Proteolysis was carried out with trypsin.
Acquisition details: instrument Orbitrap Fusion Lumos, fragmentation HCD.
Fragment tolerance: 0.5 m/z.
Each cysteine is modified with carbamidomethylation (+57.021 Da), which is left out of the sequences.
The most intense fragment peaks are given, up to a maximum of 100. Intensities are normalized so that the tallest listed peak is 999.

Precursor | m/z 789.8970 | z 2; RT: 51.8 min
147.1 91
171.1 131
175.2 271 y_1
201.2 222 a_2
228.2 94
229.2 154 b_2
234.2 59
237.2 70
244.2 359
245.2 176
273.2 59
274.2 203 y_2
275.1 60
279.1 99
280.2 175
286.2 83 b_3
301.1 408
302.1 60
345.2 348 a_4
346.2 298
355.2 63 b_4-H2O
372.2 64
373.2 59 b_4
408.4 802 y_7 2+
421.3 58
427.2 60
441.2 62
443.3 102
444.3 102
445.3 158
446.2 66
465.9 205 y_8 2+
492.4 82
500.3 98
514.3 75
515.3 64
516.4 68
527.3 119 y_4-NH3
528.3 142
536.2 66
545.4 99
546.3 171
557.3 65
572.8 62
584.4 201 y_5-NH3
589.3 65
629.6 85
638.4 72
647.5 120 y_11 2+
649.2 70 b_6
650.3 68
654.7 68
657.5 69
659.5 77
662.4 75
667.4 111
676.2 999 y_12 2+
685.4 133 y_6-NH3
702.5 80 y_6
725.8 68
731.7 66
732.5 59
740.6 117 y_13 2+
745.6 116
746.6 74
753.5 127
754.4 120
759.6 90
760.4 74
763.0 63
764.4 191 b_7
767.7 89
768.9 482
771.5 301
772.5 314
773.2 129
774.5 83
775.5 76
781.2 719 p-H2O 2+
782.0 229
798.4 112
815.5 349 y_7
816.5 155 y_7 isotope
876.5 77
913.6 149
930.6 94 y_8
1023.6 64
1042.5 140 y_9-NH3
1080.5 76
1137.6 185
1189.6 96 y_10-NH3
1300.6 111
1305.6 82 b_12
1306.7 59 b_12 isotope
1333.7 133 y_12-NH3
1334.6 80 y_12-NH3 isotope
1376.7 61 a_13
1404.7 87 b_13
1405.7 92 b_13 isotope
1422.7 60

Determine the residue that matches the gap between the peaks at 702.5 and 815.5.
The residue mass of leucine or isoleucine (L/I) is 113.1, which matches the gap of 113.0.

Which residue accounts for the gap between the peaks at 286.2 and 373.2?
It works out to 87.0, which fits serine (S) (residue mass 87.0).

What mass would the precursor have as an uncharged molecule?
In daltons, 1577.779, from (m/z − 1.00728) × 2.

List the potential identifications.
* VEGSFEDLTGNRVR [99%]

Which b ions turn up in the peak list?
b2, b3, b4, b6, b7, b12 and b13.

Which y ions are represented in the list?
y1, y2, y6, y7, y8, y11, y12 and y13.

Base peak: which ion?
Peak at m/z 676.2, assigned y_12 2+: the last 12 residues (GSFEDLTGNRVR), charge 2+.

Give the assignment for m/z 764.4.
You are looking at b_7 at m/z 764.4, which corresponds to the first 7 residues (VEGSFED), charge 1+.